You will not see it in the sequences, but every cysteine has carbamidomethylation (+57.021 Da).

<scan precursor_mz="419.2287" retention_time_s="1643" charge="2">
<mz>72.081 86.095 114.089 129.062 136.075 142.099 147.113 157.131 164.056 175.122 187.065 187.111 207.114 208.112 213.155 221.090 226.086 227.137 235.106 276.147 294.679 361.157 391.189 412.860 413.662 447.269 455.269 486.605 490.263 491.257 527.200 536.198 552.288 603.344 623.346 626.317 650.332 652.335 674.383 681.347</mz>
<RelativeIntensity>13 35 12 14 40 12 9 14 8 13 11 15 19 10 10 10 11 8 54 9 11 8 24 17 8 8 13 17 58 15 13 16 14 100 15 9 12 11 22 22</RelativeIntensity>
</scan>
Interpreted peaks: 175.122 -> y1; 391.189 -> y3; 490.263 -> y4; 603.344 -> y5; 674.383 -> y6; 235.106 -> b2; 447.269 -> b4; 207.114 -> a2; 72.081 -> imm V; 86.095 -> imm L/I; 136.075 -> imm Y
Interpretation: YAIVTDR
Reliability: 0.98
Calculated monoisotopic mass: 836.4392 Da
Mass error: +4.3 ppm
Intensity explained: 52%
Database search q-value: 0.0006

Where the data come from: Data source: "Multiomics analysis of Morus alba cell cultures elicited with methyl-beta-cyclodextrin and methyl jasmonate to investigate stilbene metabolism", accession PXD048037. The sample originates from Morus alba. Sample conditions: material: suspension culture cells; extract: total protein, phenol extraction, tryptic digest. The peptides come from proteins digested with trypsin. Instrument and fragmentation method: 6550 iFunnel Q-TOF LC/MS, CID.